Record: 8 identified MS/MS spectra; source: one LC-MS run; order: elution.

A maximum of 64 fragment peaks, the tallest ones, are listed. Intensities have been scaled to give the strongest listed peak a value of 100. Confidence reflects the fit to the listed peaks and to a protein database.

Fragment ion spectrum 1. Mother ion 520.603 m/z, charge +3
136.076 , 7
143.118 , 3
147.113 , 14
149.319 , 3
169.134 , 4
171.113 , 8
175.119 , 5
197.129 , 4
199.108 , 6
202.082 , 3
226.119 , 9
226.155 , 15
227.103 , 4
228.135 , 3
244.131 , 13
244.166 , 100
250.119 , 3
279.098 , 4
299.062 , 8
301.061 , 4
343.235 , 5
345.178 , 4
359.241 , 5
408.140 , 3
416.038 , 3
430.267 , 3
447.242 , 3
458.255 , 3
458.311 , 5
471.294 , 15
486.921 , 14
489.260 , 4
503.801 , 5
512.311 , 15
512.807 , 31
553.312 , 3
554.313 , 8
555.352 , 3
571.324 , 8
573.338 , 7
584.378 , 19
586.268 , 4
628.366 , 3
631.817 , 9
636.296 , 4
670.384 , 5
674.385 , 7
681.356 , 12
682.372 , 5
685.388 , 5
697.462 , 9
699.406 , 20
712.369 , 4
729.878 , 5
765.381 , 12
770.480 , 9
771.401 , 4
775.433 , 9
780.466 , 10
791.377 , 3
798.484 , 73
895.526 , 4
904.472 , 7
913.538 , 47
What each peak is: {"175.119": "y1 +R", "359.241": "y3 +AI", "458.311": "y4 +V", "573.338": "y5 +D", "674.385": "y6 +T", "775.433": "y7 +T", "904.472": "y8 +E", "631.817": "y11^2 +DDK", "681.356": "y12^2 +V", "729.878": "y13^2 +P", "486.921": "y13^3", "199.108": "b2 +TP", "171.113": "a2"}
Best hit: TPVDDKETTDVAIR, 90%
Mods: none
Observed mass: 1558.787 Da
Residues the ladder does not order: D4-K6, A12-I13
Another precursor seems to contribute: KDTIIGAVPK (2+), giving y1 147.113, b2 244.131, y2 244.166, y3 343.235, b3 345.178, y5 471.294, y6 584.378, b6 628.366, y7 697.462, b7 699.406, b9 895.526, y9 913.538

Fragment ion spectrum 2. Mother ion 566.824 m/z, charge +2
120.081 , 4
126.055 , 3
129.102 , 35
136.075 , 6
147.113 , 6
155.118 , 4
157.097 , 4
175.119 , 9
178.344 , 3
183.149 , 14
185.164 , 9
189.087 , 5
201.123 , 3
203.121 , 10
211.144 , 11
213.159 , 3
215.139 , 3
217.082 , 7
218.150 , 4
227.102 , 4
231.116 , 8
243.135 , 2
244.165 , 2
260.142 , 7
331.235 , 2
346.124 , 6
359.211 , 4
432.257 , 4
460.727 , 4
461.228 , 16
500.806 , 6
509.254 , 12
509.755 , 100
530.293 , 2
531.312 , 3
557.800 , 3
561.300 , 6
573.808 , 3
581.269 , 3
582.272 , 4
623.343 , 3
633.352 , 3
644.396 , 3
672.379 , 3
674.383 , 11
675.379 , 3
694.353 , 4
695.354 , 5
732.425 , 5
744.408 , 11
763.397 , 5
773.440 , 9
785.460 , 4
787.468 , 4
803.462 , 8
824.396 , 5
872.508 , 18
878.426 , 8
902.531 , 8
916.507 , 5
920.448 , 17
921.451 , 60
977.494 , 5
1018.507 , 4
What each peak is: {"147.113": "y1 +K", "633.352": "y6", "732.425": "y7 +V", "803.462": "y8 +A", "902.531": "y9 +V", "231.116": "b2 +VM", "129.102": "y1-H2O", "203.121": "a2"}
Best hit: VMVAVNASTIK, 90%
Mods: none
Observed mass: 1131.633 Da
Residues the ladder does not order: V1-M2, N6-I10
Another precursor seems to contribute: MKVEIAELAK (2+), giving y2 218.150, b2 260.142, y3 331.235, b3 359.211, y5 531.312, y6 644.396, b6 672.379, y7 773.440, y8 872.508

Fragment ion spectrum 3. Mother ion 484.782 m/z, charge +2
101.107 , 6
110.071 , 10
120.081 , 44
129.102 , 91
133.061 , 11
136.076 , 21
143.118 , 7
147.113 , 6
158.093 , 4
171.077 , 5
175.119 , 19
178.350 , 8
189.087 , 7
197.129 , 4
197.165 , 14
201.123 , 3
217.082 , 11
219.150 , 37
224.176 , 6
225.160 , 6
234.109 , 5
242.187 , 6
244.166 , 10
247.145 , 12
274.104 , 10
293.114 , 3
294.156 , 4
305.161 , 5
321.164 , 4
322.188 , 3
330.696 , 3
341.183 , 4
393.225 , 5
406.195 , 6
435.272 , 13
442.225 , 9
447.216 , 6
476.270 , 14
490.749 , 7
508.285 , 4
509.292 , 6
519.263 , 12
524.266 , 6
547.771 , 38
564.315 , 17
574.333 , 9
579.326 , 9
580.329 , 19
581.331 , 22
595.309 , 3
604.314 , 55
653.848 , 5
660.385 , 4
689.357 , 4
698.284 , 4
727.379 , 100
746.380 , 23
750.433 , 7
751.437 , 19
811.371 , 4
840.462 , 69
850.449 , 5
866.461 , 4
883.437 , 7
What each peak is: {"175.119": "y1 +R", "322.188": "y2 +F", "435.272": "y3 +L", "564.315": "y4 +E", "727.379": "y5 +Y", "840.462": "y6 +L", "242.187": "b2 +KL", "158.093": "y1-NH3", "305.161": "y2-NH3", "224.176": "b2-H2O", "225.160": "b2-NH3", "101.107": "a1", "476.270": "prec-NH3^2", "406.195": "internal LYE", "120.081": "immonium F", "136.076": "immonium Y"}
Best hit: KLYELFR, 99%
Mods: none
Observed mass: 967.549 Da
Residues the ladder does not order: none
Another precursor seems to contribute: FVIGGPHGDAGLTGR (3+), giving b2 247.145, y6 574.333, y7 689.357, y8 746.380, y9 883.437

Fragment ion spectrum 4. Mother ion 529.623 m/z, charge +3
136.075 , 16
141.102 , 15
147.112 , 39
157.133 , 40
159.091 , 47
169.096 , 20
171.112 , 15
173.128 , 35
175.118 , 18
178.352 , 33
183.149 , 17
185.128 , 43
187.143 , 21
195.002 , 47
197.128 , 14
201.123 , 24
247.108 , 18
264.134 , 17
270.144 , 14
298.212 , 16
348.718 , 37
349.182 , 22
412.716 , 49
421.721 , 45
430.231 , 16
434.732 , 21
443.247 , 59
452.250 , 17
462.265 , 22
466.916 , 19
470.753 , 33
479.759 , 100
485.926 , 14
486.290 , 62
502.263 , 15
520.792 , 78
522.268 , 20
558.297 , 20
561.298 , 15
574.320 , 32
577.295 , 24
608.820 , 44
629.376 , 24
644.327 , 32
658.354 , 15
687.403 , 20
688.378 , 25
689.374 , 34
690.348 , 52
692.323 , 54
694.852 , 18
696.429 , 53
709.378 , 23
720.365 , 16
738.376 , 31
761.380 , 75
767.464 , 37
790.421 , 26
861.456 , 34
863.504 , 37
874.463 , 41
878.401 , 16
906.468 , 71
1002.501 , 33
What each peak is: {"147.112": "y1 +K", "1002.501": "y9", "558.297": "y10^2 +L", "608.820": "y11^2 +T", "658.354": "y12^2 +V", "171.112": "b2 +LG", "136.075": "immonium Y"}
Best hit: LGTVTLGNSYHSPLK, 90%
Mods: none
Observed mass: 1585.847 Da
Residues the ladder does not order: L1-G2, G7-L14

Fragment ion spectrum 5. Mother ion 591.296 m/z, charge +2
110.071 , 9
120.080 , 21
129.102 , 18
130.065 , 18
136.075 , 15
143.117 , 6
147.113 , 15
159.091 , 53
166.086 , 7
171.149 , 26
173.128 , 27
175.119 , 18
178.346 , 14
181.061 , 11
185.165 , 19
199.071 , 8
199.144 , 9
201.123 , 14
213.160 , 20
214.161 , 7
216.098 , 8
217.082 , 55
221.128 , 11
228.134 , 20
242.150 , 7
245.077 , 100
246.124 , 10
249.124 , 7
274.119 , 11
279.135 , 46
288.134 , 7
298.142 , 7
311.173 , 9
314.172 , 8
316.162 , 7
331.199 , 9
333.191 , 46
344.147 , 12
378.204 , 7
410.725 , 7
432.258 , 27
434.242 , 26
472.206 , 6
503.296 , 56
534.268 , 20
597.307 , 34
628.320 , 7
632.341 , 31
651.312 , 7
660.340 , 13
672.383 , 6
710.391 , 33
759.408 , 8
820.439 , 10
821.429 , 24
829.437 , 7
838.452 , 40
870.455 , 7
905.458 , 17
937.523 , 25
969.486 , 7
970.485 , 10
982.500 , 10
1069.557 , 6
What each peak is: {"147.113": "y1 +K", "333.191": "y2 +W", "434.242": "y3 +T", "597.307": "y4 +Y", "710.391": "y5 +I", "838.452": "y6 +Q", "937.523": "y7 +V", "245.077": "b2 +DE", "344.147": "b3 +V", "472.206": "b4 +Q", "129.102": "y1-H2O", "316.162": "y2-NH3", "820.439": "y6-H2O", "821.429": "y6-NH3", "410.725": "y6-H2O^2", "217.082": "a2", "228.134": "internal VQ", "242.150": "internal QI", "288.134": "internal TW", "378.204": "internal IYT", "136.075": "immonium Y", "159.091": "immonium W"}
Best hit: DEVQIYTWK, 99%
Mods: none
Observed mass: 1180.577 Da
Residues the ladder does not order: D1-E2

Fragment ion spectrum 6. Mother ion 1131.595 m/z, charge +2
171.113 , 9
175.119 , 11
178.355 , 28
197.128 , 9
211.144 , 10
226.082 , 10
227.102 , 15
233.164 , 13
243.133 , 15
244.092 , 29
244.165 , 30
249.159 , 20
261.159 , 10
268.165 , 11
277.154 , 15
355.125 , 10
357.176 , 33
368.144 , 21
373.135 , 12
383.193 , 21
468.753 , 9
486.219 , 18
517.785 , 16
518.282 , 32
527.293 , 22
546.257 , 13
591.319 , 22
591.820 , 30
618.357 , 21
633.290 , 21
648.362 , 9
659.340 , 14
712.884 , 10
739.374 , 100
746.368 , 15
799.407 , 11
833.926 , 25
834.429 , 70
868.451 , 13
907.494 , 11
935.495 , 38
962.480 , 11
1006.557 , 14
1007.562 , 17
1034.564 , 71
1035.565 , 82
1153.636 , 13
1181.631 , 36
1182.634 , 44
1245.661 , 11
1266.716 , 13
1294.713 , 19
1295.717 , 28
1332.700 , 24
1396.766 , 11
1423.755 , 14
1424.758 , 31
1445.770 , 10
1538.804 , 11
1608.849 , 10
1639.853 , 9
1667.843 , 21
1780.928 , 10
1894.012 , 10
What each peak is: {"244.165": "y2 +PK", "962.480": "y8", "1245.661": "y11 +LGI", "1332.700": "y12 +S", "1608.849": "y14 +YI", "171.113": "b2 +IG"}
Best hit: IGTPGLDYISLGIFEAEELPK, 90%
Mods: none
Observed mass: 2261.175 Da
Residues the ladder does not order: I1-G2, T3-D7, Y8-I9, L11-I13, F14-L19, P20-K21

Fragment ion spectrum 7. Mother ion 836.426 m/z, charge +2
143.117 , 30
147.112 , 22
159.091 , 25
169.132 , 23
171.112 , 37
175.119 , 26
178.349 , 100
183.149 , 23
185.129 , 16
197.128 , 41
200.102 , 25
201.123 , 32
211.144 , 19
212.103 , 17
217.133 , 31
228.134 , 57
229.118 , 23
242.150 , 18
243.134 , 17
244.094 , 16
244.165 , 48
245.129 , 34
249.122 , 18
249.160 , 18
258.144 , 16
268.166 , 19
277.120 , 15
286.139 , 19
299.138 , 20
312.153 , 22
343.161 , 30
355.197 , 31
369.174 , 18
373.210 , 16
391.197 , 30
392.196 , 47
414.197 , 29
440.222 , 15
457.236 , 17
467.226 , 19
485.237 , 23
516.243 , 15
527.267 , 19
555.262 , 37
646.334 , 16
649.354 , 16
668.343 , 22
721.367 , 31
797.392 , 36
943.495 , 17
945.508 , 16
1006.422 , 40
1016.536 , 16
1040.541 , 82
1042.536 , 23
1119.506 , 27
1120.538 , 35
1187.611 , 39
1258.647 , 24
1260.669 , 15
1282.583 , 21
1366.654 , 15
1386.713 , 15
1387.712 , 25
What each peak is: {"147.112": "y1 +K", "244.165": "y2 +P", "373.210": "y3 +E", "649.354": "y5 +YI", "943.495": "y7 +FF", "1040.541": "y8 +P", "1187.611": "y9 +F", "1258.647": "y10 +A", "1386.713": "y12 +GA", "286.139": "b3 +DGL", "343.161": "b4 +G", "414.197": "b5 +A", "485.237": "b6 +A", "355.197": "y3-H2O", "467.226": "b6-H2O", "258.144": "a3", "457.236": "a6", "200.102": "internal GAA", "228.134": "internal GLG", "242.150": "internal LGA", "392.196": "internal FPF", "555.262": "internal PFFY", "668.343": "internal PFFYI", "1387.712": "y12+i"}
Best hit: DGLGAAFPFFYIEPK, 99%
Mods: none
Observed mass: 1670.837 Da
Residues the ladder does not order: D1-L3, Y11-I12

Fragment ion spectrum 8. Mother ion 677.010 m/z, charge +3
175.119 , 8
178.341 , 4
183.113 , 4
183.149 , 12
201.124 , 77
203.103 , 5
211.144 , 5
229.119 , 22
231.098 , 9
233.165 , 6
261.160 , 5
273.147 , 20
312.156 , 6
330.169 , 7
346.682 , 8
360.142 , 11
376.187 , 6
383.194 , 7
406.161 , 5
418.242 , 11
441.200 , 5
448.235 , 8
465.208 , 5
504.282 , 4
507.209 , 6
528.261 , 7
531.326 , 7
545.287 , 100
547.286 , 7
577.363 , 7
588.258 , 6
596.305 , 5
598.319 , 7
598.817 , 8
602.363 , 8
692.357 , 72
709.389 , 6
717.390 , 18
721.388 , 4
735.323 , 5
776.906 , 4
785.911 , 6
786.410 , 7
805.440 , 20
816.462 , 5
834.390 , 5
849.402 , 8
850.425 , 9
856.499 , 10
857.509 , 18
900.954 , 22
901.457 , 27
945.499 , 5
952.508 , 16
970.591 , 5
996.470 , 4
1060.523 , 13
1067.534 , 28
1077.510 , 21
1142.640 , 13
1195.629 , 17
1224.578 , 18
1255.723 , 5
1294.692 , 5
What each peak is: {"175.119": "y1 +R", "448.235": "y3 +C(+57.02)L", "545.287": "y4 +P", "273.147": "y4^2", "692.357": "y5 +F", "346.682": "y5^2", "805.440": "y6 +I", "952.508": "y7 +F", "1067.534": "y8 +D", "1195.629": "y9 +K", "598.319": "y9^2", "1294.692": "y10 +V", "721.388": "y11^2 +F", "785.911": "y12^2 +E", "850.425": "y13^2 +E", "900.954": "y14^2 +T", "229.119": "b2 +DL", "330.169": "b3 +T", "588.258": "b5 +EE", "735.323": "b6 +F", "834.390": "b7 +V", "1077.510": "b9 +KD", "1224.578": "b10 +F", "528.261": "y4-NH3", "776.906": "y12-H2O^2", "312.156": "b3-H2O", "441.200": "b4-H2O", "201.124": "a2", "203.103": "internal TE-CO", "231.098": "internal TE", "233.165": "internal FI-CO", "261.160": "internal FI", "360.142": "internal TEE", "376.187": "internal EFV", "406.161": "internal EEF", "504.282": "internal EFVK", "507.209": "internal TEEF", "598.817": "y9^2+i", "786.410": "y12^2+i", "901.457": "y14^2+i"}
Best hit: DLTEEFVKDFIFPC(+57.02)LR, 99%
Mods: carbamidomethylation on C14
Observed mass: 2028.008 Da
Residues the ladder does not order: D1-L2, C14-L15

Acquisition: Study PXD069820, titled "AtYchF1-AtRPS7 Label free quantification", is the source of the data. The material is from Arabidopsis thaliana. Conditions of this sample: material: whole seedlings; time: 11 days old. Digest: trypsin. Instrument: Orbitrap Fusion Lumos; fragmentation: HCD.